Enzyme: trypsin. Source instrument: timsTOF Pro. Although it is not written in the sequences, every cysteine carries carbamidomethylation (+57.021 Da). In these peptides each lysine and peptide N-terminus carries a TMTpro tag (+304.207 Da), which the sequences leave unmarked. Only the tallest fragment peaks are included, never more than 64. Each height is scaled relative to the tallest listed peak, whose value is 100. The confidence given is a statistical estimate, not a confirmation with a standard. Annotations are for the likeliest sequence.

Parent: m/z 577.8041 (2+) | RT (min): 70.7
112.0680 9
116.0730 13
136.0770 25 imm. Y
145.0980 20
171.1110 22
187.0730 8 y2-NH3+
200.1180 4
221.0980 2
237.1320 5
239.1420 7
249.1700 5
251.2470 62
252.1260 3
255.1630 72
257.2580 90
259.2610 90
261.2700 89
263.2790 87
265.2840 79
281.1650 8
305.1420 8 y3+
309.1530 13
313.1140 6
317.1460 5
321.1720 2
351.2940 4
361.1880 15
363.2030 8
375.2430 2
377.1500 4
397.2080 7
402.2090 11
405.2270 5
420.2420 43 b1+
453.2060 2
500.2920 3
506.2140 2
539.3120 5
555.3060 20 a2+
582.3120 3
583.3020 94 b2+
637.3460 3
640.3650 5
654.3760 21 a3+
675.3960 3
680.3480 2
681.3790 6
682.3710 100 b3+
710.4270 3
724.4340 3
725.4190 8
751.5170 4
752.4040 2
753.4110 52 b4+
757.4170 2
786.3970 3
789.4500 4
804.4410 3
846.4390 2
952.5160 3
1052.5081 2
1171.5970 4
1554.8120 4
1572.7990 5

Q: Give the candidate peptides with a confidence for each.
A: DYVAPTAN [high]

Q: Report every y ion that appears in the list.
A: y3.

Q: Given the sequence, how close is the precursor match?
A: The theoretical value, m/z 577.8043, yields a relative error of -0.3 ppm.